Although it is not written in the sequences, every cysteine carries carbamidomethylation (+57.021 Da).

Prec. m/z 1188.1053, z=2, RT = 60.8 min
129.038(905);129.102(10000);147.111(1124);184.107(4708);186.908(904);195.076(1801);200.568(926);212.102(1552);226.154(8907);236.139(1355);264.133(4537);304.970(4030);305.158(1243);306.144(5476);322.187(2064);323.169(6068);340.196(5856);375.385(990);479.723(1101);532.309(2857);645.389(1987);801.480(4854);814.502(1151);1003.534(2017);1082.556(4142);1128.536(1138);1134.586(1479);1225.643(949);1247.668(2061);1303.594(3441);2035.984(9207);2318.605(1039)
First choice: NPKPSSETSTVLMSDGVLSQAVK
Estimated probability: 90%
Other candidates: none close
Modifications: none
Chemical formula: C100H171N27O37S
Calculated monoisotopic mass: 2374.2050 Da
Error: -3.8 ppm
Protein's organism: Mus musculus
Observed mass: 2374.196 Da
Residues whose order the peaks leave open: N1-P2, P4-V11, S14-D15, G16-V17, S19-V22
Explained peaks: 129.102 -> y(1)-H2O, 147.111 -> y(1), 184.107 -> a(2), 195.076 -> b(2)-NH3, 212.102 -> b(2), 226.154 -> PK internal, 322.187 -> b(3)-H2O, 323.169 -> b(3)-NH3, 340.196 -> b(3), 532.309 -> y(5), 645.389 -> y(6), 801.480 -> y(8), 1003.534 -> y(10), 1082.556 -> y(21)^2, 1128.536 -> b(11), 1134.586 -> y(11), 1247.668 -> y(12), 2035.984 -> y(20)

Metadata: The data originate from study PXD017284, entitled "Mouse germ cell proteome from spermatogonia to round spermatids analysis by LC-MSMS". The sample material stems from Mus musculus. Sample conditions: material: male germ cells; fraction: fraction 3. Digest: trypsin. Instrument used: Q Exactive HF. Fragmentation used: HCD.